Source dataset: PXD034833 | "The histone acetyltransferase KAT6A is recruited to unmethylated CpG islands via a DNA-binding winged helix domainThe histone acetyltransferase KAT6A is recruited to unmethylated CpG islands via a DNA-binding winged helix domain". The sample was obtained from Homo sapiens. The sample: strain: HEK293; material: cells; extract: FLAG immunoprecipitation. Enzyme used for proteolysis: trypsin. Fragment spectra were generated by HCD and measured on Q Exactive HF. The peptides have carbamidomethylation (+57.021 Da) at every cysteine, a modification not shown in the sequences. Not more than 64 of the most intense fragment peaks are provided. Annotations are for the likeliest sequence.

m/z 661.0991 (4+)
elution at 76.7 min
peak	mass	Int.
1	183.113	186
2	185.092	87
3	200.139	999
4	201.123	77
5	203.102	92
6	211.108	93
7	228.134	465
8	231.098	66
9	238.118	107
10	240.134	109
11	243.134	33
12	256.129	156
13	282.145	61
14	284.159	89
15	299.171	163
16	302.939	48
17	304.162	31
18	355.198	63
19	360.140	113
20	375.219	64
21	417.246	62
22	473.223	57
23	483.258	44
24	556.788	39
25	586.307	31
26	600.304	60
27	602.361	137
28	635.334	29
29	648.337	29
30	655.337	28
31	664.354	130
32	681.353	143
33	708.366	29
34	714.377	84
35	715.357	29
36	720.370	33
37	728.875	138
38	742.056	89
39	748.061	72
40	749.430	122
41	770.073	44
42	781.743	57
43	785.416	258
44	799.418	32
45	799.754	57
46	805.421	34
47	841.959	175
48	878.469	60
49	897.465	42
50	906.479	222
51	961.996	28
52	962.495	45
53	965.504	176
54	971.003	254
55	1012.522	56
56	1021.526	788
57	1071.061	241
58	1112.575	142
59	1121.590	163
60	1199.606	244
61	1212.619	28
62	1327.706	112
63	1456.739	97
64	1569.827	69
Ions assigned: {"y2": 304.16, "y3": 417.25, "y5": 602.36, "y6": 749.43, "y6++": 375.22, "y7": 878.47, "y8": 965.50, "y8++": 483.26, "y9": 1112.58, "y9++": 556.79, "y10": 1199.61, "y10++": 600.30, "y11": 1327.71, "y11++": 664.35, "y12": 1456.74, "y12++": 728.88, "y13": 1569.83, "y13++": 785.42, "y14++": 841.96, "y15++": 906.48, "y16++": 971.00, "y17++": 1021.53, "y17+++": 681.35, "y18++": 1071.06, "y18+++": 714.38, "y19++": 1121.59, "y19+++": 748.06, "y20+++": 781.74, "y21+++": 805.42, "b2": 228.13, "b3": 299.17, "y16-H2O++": 962.00, "y16-NH3++": 962.50, "y17-H2O++": 1012.52, "b2-NH3": 211.11, "b3-NH3": 282.15, "a2": 200.14, "internal-TV-H2O": 183.11, "internal-TT-H2O": 185.09, "internal-TV": 201.12, "internal-TT": 203.10, "internal-TE": 231.10, "internal-EI": 243.13, "internal-TEE": 360.14, "internal-TEEI": 473.22}
What it could be:
  NLATTVTEEILEKSFSEFGKLER, 99%
Modifications: none
Calculated monoisotopic mass: 2640.3647 Da
Precursor mass error: +1.0 ppm
Cleavages seen: 19 of 22
From protein: Heterogeneous nuclear ribonucleoprotein R (HNRNPR, O43390)
Position in protein: 347-369
Measured neutral mass: 2640.367 Da
Residues whose order the peaks leave open: N1-L2, G19-K20, E22-R23